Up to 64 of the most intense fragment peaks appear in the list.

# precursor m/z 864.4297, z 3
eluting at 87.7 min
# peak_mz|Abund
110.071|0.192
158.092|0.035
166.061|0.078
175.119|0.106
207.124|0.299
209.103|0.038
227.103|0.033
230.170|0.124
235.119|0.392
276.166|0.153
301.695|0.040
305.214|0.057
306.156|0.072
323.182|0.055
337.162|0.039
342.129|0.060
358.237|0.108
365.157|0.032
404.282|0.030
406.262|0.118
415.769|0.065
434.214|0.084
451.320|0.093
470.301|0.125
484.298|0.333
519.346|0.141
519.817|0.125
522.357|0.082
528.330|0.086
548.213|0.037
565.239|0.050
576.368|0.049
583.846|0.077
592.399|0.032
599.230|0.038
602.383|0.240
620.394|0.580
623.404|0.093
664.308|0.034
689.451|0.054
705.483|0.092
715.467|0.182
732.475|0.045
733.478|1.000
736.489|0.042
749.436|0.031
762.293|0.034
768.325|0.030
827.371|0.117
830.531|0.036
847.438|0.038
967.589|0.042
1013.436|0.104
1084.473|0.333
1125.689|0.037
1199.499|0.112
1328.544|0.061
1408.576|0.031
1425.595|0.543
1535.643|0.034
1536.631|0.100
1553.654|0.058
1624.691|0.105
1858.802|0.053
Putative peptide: (+304.21)-TLTLPHAQPEDAGEYVC(+57.02)ETR
Assignment confidence: 0.99
Not ruled out: n/a
Modifications: a TMTpro tag on the N-terminus and carbamidomethylation on C17
Chemical formula: C105[13C]7H176N28[15N]2O38S
Monoisotopic mass: 2590.2658 Da
Mass error: +0.6 ppm
Matched intensity: 83%
Backbone bonds with an ion: 17 of 19
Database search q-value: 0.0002
Source protein: Obscurin-like protein 1 (OBSL1, O75147)
Precursor neutral mass: 2590.267 Da
Ions assigned: imm(H) (110.071) | y1-NH3 (158.092) | y1 (175.119) | int. PH-CO (207.124) | int. HA (209.103) | int. PE (227.103) | int. PH (235.119) | y2 (276.166) | whole tag (305.214) | int. PHA (306.156) | int. HAQ (337.162) | int. PED (342.129) | b1 (406.262) | int. PHAQ (434.214) | b6++ (484.298) | b2 (519.346) | b7++ (519.817) | y4-NH3 (548.213) | y4 (565.239) | b8++ (583.846) | a3 (592.399) | int. PEDAGE (599.230) | b3-H2O (602.383) | b3 (620.394) | y5 (664.308) | a4 (705.483) | b4-H2O (715.467) | b4 (733.478) | y13-H2O++ (768.325) | y6 (827.371) | b5 (830.531) | b6 (967.589) | y8 (1013.436) | y9 (1084.473) | y10 (1199.499) | y11 (1328.544) | y12-NH3 (1408.576) | y12 (1425.595) | y13-H2O (1535.643) | y13-NH3 (1536.631) | y13 (1553.654) | y14 (1624.691) | y16 (1858.802)

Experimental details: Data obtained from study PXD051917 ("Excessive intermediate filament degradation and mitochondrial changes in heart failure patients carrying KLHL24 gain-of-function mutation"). Species sampled: Homo sapiens. Protease used: trypsin. Setup: Orbitrap Exploris 480, HCD.